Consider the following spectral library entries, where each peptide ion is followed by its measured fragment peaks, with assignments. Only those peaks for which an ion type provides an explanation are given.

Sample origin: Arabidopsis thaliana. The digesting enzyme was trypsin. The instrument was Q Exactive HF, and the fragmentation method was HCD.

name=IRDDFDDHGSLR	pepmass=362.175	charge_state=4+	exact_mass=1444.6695
MZ           rel. int.    assignment
--------------------------------------
110.072      584          imm H
120.081      999          imm F
158.092      60           y1-NH3
175.120      238          y1
253.092      82           int(DH)
253.165      102          b2-NH3
270.192      42           b2
285.162      436          y5++
333.667      46           y6-H2O++
342.675      246          y6++
375.234      91           y3
385.221      168          b3
387.163      227          int(RDD)
391.681      46           y7-NH3++
400.186      373          y7++
432.255      928          y4
444.869      187          y11+++
500.247      474          b4
569.315      64           y5
$$$$
Est. probability: 0.99